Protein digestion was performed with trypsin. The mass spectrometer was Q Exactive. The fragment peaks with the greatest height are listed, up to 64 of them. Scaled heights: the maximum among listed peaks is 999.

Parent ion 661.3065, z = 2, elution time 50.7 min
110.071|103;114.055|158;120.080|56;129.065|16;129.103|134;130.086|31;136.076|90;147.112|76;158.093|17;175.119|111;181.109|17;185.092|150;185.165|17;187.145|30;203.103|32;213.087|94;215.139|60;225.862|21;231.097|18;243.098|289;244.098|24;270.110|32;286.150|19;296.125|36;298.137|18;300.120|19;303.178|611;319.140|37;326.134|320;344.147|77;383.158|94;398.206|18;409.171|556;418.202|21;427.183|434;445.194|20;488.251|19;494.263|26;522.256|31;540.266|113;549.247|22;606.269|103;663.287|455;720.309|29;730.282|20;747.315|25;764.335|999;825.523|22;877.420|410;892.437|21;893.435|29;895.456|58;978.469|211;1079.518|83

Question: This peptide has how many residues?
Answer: The peptide has 12 residues.

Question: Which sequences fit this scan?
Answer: (+42.01)-AETTITGGMDQR
Chance of being right: 99%

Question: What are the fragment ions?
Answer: b1 (114.06); y1-17 (158.09); y1 (175.12); internal TT-18 (185.09); internal TI-28 (187.15); internal TT (203.10); internal ET-18 (213.09); internal TI (215.14); internal ET (231.10); b2 (243.10); y2-17 (286.15); y2 (303.18); b3-18 (326.13); b3 (344.15); y3 (418.20); b4-18 (427.18); b4 (445.19); y10^2 (540.27); y4 (549.25); y5 (606.27); y6 (663.29); y7-17 (747.32); y7 (764.34); y8 (877.42); y9 (978.47); y10 (1079.52)

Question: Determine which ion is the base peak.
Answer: The ion at m/z 764.335 is y7, corresponding to the last 7 residues (TGGMDQR), charge 1+.

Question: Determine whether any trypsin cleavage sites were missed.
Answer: No, none.

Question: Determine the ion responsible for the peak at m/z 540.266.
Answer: The m/z 540.266 peak is y10^2, meaning the last 10 residues (TTITGGMDQR), charge 2+.

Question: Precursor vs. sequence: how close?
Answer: Referenced to the computed m/z of 661.3063, the error is +0.4 ppm.